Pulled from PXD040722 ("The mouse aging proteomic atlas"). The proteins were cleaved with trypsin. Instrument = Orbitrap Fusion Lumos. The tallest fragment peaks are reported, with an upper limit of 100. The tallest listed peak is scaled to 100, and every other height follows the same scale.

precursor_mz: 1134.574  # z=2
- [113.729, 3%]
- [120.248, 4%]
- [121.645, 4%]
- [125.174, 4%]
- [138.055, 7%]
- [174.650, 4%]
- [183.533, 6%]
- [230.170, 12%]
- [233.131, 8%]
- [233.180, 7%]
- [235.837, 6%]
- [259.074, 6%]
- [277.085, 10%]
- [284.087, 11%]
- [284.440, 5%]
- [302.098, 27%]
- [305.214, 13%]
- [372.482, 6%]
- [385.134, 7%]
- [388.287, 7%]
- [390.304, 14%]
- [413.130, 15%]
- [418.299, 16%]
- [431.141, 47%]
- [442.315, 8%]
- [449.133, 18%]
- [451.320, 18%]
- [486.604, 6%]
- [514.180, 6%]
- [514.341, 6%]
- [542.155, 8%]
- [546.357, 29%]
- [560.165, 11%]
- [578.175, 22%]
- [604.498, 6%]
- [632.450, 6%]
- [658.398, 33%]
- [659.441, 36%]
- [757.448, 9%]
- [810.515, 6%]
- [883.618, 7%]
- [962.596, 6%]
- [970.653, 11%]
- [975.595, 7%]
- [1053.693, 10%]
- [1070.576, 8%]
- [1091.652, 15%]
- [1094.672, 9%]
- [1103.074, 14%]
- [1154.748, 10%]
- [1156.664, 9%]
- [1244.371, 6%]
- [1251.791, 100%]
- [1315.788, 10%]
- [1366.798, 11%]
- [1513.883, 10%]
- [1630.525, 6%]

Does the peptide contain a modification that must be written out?
Yes, namely acetylation on the N-terminus, oxidation on M5, oxidation on M11, a TMTpro tag on K13 and a TMTpro tag on K14.

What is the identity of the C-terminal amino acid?
It is lysine (K).

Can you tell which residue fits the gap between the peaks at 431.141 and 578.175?
The two peaks differ by 147.034; this matches methionine (M) with oxidation, residue mass 147.035.

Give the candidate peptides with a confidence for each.
- [+42.0106]-SGDEM[+15.9949]IFDPTM[+15.9949]SK[+304.2071]K[+304.2071] (99%)

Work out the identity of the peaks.
y1 at 451.320 | y2 at 883.618 | y3 at 970.653 | y6 at 1315.788 | b3 at 302.098 | b4 at 431.141 | b5 at 578.175 | y4-CH4SO at 1053.693 | y6-CH4SO at 1251.791 | y8-CH4SO at 1513.883 | b3-H2O at 284.087 | b4-H2O at 413.130 | b5-CH4SO at 514.180 | b5-H2O at 560.165 | int GDEM[+15.9949] at 449.133 | cleaved tag at 305.214

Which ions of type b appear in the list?
b3, b4 and b5.

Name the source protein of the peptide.
Eukaryotic translation initiation factor 2 subunit 2 (Eif2s2, Q99L45), residues 2 to 15.

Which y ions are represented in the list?
y1, y2, y3 and y6.